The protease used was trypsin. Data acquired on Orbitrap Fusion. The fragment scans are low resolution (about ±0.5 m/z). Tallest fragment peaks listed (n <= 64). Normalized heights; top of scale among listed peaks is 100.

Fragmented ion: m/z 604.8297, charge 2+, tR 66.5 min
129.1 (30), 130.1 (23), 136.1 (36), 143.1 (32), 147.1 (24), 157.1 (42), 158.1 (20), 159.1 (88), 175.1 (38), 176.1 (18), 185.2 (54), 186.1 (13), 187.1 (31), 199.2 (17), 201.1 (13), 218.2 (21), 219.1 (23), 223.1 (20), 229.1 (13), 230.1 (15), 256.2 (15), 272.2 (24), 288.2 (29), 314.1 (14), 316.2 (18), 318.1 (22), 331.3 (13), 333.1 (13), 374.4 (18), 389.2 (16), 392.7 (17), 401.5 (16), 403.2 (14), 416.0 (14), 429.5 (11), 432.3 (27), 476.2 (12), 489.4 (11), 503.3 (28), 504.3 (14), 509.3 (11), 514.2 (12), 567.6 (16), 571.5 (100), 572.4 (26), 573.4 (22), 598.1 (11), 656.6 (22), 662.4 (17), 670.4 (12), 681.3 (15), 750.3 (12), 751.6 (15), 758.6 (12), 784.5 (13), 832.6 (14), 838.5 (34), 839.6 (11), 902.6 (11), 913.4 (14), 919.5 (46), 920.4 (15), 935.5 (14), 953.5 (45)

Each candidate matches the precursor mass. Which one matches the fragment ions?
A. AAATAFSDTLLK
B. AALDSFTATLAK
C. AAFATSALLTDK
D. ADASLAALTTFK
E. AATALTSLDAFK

Candidate B: AALDSFTATLAK.

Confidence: 0.99
Assignments: y1-H2O 129.1, b2 143.1, y1 147.1, y2 218.2, b3 256.2, y3 331.3, y4 432.3, y5 503.3, y7 751.6, y8 838.5, y8 isotope 839.6, y9-H2O 935.5, y9 953.5